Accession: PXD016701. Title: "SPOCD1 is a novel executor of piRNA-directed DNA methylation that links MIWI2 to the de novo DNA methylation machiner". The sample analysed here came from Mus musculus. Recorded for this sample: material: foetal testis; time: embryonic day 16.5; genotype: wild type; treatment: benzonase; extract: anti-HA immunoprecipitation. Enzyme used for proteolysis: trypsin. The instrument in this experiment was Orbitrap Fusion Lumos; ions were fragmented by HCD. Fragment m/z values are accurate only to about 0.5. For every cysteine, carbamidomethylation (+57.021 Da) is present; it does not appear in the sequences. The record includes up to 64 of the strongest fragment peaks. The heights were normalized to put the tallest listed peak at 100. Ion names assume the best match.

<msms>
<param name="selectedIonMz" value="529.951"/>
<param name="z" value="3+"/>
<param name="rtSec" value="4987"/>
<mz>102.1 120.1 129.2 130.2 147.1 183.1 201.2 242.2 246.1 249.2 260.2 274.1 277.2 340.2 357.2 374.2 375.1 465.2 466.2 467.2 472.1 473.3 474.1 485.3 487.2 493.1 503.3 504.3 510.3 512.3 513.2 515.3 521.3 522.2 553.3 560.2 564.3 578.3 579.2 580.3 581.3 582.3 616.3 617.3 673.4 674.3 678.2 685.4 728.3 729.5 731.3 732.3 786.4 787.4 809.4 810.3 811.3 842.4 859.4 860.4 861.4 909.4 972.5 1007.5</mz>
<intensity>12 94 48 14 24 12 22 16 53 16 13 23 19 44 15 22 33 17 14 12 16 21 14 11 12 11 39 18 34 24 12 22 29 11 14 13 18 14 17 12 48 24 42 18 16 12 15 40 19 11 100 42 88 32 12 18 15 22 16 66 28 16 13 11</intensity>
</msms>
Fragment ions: y1 = 147.1; y2 = 260.2; y3 = 374.2; y4 = 503.3; y5 = 616.3; y6 = 731.3; y7 = 860.4; y8 = 1007.5; b2 = 242.2; b5 = 510.3; b6 = 581.3; b7 = 728.3; b9 = 972.5; y3-NH3 = 357.2; y4-H2O = 485.3; y7-H2O = 842.4; b6-NH3 = 564.3; a6 = 553.3; imm. F = 120.1; b6 isotope = 582.3; y5 isotope = 617.3; b7 isotope = 729.5; y6 isotope = 732.3; y7 isotope = 861.4
Proposed peptide: KIPNGAFEDLENLK
Conf.: 99%
Elemental formula: C71H114N18O23
Calculated monoisotopic mass: 1586.8304 Da
Share of listed intensity explained: 46%
Cleavages seen: 10 of 13
Precursor neutral mass: 1586.831 Da
Residues the ladder does not order: K1-I2, P3-G5